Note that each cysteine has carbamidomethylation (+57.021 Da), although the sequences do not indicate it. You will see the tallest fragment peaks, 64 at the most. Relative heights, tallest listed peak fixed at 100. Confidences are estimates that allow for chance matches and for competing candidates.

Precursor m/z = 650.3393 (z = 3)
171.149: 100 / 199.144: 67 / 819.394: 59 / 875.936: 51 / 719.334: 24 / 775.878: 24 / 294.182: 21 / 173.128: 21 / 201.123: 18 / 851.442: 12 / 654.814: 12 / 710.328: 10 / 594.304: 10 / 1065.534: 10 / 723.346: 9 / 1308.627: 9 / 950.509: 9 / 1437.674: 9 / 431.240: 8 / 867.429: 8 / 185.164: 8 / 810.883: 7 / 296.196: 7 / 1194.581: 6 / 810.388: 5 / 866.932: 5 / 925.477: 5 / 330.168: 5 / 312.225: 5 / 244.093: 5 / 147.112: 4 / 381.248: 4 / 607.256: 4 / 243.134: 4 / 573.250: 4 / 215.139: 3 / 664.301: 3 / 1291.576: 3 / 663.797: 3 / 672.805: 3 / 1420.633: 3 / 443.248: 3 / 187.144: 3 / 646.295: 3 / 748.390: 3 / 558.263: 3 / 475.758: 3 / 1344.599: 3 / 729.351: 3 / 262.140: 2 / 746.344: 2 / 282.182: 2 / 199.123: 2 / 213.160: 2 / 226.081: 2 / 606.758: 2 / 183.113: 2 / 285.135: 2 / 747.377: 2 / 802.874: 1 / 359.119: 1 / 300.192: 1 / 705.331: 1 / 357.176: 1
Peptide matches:
- VVISIENEDVKEYHFK (prob. 0.99)
Mods: none | Chemical formula: C89H137N21O28 | Monoisotopic mass: 1947.9942 Da | Share of listed intensity explained: 92% | Backbone bonds with an ion: 15 of 15 | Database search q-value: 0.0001 | Order not fixed by the main ion series: none
Fragment annotation: 147.112 y1, 171.149 a2, 173.128 internal IS-CO, 183.113 internal IS-H2O, 185.164 internal VI-CO, 199.144 b2, 201.123 internal IS, 213.160 internal VI, 215.139 internal IE-CO, 226.081 internal EN-H2O, 243.134 internal IE, 244.093 internal EN, 282.182 internal VIS-H2O, 285.135 internal HF, 294.182 y2, 300.192 internal VIS, 312.225 b3, 330.168 internal SIE, 357.176 internal IEN, 359.119 internal NED, 381.248 b4-H2O, 431.240 y3, 443.248 internal ISIE, 475.758 y7++, 558.263 internal KEYH, 594.304 y4, 646.295 y10-NH3++, 654.814 y10++, 705.331 y5-H2O, 710.328 y11-H2O++, 719.334 y11++, 723.346 y5, 775.878 y12++, 810.388 y13-H2O++, 810.883 y13-NH3++, 819.394 y13++, 851.442 y6, 866.932 y14-H2O++, 867.429 y14-H2O++ M+1, 875.936 y14++, 925.477 y15++, 950.509 y7, 1065.534 y8, 1194.581 y9, 1308.627 y10, 1420.633 y11-NH3, 1437.674 y11

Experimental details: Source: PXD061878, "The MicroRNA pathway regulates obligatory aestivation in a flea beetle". Biological source: Psylliodes chrysocephalus. Protein cleavage by trypsin. Instrument and fragmentation method: Q Exactive, HCD.